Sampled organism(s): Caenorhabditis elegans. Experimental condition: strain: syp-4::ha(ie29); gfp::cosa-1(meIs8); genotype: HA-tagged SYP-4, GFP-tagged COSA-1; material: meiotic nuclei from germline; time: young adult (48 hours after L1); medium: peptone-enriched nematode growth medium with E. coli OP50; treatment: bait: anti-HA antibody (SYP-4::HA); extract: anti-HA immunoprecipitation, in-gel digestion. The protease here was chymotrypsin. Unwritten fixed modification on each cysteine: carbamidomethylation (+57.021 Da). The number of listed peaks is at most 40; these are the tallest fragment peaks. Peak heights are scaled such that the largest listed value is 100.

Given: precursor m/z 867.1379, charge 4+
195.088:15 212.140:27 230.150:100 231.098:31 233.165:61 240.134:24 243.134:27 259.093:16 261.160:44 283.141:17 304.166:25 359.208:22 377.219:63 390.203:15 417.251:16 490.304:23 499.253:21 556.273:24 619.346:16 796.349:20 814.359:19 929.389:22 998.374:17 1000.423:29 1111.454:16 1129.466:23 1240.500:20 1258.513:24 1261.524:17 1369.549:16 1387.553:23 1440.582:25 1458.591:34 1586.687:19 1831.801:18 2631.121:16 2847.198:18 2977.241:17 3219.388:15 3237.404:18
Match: TKFLETN[Deamidated]GKEGAGASEEEKAEEEADEEGHTEL
How sure: moderate
Precursor neutral mass: 3464.522 Da
Ions assigned: int(GH) (195.088), b2-H2O (212.140), b2 (230.150), int(ET) (231.098), int(FL-CO) (233.165), y2-H2O (243.134), int(EE) (259.093), int(FL) (261.160), b3-H2O (359.208), b3 (377.219), int(FLE) (390.203), b4 (490.304), y4 (499.253), y5 (556.273), b5 (619.346), y7-H2O (796.349), y7 (814.359), y8 (929.389), y9 (1000.423), y10-H2O (1111.454), y10 (1129.466), y11-H2O (1240.500), y11 (1258.513), y12-H2O (1369.549), y12 (1387.553), y13-H2O (1440.582), y13 (1458.591), y14 (1586.687), y25 (2631.121), y27 (2847.198), y30-NH3 (3219.388)